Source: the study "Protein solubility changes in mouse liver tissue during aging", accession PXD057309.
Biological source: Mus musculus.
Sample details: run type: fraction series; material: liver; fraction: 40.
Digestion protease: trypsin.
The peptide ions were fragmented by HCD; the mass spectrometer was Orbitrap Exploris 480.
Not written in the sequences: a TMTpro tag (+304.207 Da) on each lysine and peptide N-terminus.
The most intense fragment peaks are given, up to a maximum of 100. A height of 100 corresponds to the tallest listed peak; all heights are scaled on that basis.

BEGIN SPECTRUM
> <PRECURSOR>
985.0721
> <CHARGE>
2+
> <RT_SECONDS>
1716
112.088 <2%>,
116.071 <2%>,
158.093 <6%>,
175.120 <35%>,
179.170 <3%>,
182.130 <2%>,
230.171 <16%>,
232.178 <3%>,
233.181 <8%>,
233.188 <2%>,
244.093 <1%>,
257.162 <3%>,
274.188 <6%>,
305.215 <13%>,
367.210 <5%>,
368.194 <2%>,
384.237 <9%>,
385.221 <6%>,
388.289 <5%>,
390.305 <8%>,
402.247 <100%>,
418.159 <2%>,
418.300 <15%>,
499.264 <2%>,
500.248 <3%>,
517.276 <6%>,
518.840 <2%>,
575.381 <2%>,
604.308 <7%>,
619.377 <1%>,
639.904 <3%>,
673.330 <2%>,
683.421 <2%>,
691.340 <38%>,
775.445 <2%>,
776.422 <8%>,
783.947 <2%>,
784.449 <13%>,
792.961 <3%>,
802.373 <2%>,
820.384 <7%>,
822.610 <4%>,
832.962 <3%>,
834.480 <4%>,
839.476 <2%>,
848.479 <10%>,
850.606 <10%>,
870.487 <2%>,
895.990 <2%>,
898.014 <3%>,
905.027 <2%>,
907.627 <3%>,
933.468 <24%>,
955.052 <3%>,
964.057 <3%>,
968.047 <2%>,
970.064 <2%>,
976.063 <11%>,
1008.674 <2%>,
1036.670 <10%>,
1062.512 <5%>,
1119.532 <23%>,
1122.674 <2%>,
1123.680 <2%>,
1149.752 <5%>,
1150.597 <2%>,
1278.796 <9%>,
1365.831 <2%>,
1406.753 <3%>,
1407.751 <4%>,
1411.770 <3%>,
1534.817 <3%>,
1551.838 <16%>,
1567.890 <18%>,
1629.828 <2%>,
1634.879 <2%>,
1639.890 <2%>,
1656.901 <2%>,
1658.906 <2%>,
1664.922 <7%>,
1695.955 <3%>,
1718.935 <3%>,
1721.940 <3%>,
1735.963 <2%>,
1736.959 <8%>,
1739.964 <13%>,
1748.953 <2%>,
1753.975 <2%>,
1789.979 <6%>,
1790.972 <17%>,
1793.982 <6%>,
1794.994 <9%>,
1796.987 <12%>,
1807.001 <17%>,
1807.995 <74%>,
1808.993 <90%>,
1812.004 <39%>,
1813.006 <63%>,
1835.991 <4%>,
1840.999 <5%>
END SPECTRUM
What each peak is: 175.120 y1 +R, 274.188 y2 +V, 402.247 y3 +Q, 517.276 y4 +D, 604.308 y5 +S, 691.340 y6 +S, 820.384 y7 +E, 933.468 y8 +L, 1062.512 y9 +E, 1119.532 y10 +G, 1551.838 y11 +K, 776.422 y11 2+, 418.300 b1 +L, 850.606 b2 +K, 907.627 b3 +G, 1036.670 b4 +E, 1149.752 b5 +L, 1278.796 b6 +E, 639.904 b6 2+, 1365.831 b7 +S, 683.421 b7 2+, 1567.890 b9 +SD, 784.449 b9 2+, 1695.955 b10 +Q, 848.479 b10 2+, 898.014 b11 2+ +V, 158.093 y1-NH3, 257.162 y2-NH3, 384.237 y3-H2O, 385.221 y3-NH3, 499.264 y4-H2O, 500.248 y4-NH3, 673.330 y6-H2O, 802.373 y7-H2O, 1534.817 y11-NH3, 775.445 b9-H2O 2+, 839.476 b10-H2O 2+, 390.305 a1, 822.610 a2, 1008.674 a4, 976.063 precursor-H2O 2+, 244.093 int. DQ, 418.159 int. SSDQ, 619.377 int. KGE, 112.088 imm R-NH3, 305.215 cleaved tag
Plausible peptides: {"LKGELESSDQVR": "secure"}
Modifications: only the fixed ones
Chemical formula: C72[13C]14H147N19[15N]4O28
Calculated mass: 1968.1137 Da
Mass error: +8.1 ppm
Intensity explained: 49%
Species: Mus musculus
Precursor neutral mass: 1968.130 Da